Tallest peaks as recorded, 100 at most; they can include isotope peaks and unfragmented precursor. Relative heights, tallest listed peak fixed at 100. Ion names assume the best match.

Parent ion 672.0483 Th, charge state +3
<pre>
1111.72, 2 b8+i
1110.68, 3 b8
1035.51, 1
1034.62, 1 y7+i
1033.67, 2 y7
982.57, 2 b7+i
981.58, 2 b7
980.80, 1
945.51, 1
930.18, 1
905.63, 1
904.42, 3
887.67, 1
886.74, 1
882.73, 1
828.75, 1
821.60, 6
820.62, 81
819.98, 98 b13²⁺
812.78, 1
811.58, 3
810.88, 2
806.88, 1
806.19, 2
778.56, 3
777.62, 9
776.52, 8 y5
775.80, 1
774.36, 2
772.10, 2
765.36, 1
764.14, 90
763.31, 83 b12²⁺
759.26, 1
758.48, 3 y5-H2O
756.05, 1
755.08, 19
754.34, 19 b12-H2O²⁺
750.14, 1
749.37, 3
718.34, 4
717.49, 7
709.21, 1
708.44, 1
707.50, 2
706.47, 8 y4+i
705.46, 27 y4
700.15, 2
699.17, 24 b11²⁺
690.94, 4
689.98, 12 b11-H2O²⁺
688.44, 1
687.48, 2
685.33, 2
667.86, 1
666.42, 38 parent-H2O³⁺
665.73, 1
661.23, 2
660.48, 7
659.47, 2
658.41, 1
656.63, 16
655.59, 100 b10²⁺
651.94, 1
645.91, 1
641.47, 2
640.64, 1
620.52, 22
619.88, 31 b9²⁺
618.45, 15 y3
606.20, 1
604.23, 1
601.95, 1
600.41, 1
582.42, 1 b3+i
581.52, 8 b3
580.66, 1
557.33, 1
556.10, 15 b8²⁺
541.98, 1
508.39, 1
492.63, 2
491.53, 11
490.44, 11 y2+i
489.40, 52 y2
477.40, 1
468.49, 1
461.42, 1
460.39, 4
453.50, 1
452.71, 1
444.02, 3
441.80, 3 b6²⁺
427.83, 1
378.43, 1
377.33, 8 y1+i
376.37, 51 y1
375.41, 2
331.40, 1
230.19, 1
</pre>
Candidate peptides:
- [+229.1629]-THLPGFVEQASELK[+229.1629]: firm, 99%
Mods: a TMT 6/10/11-plex tag on the N-terminus and a TMT 6/10/11-plex tag on K14
Molecular formula: C86[13C]8H150N20[15N]2O26
Theoretical neutral mass: 2013.1301 Da
Precursor mass error: -3.5 ppm
Intensity explained: 64%
Source protein: Peroxiredoxin-5 (PRDX5, G0T336)
Location: 78-91
Species: Sparus aurata
Precursor neutral mass: 2013.123 Da
Order not fixed by the main ion series: T1-L3, P4-F6

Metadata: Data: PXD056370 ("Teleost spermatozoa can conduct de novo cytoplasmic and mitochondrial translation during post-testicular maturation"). The sample was obtained from Sparus aurata. The study asks whether gilthead seabream spermatozoa synthesise proteins during post-testicular maturation. Germ cells and spermatozoa at successive stages (testicular haploid germ cells, intratesticular, excurrent duct and ejaculated sperm) were compared by TMT quantitative proteomics, complemented by in vitro incubation, motility assays and polysome profiling. The proteins underwent trypsin digestion. Fragmentation mode: CID. Fragment m/z values are accurate only to about 0.5.